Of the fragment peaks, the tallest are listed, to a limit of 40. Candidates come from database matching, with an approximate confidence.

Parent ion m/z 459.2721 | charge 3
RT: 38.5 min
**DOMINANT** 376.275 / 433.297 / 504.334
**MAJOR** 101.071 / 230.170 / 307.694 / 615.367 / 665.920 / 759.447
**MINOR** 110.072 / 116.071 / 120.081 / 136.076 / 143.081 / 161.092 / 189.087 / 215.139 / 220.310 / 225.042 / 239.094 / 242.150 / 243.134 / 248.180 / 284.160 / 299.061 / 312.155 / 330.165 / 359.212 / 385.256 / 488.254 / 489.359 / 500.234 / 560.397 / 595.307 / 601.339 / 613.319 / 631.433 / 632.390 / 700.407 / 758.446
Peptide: STIESILQAGK[TMT6plex]
Confidence: 99%
Molecular formula: C57[13C]4H107N14[15N]O20 | Calculated mass: 1374.7921 Da | Precursor mass error: +1.7 ppm | Intensity explained: 58% | Backbone bonds with an ion: 5 of 10 | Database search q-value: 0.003 | Taxon: Oceanidesulfovibrio marinus
Explained peaks: 101.071 = imm Q, 161.092 = a2, 189.087 = b2, 215.139 = internal-TI, 230.170 = cleaved tag, 242.150 = internal-LQ, 243.134 = internal-IE, 284.160 = b3-H2O, 312.155 = internal-IES-H2O, 330.165 = internal-IES, 376.275 = y1, 433.297 = y2, 500.234 = b5-H2O, 504.334 = y3, 613.319 = b6-H2O, 615.367 = y4-NH3, 632.390 = y4

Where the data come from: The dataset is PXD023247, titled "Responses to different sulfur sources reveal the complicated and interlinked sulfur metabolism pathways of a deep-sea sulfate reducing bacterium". Organism of origin: Oceanidesulfovibrio marinus. Experimental condition: run type: fraction series; strain: CS1; material: cells. Proteins were subjected to digestion with trypsin. MS/MS on Q Exactive Plus, fragmentation by HCD.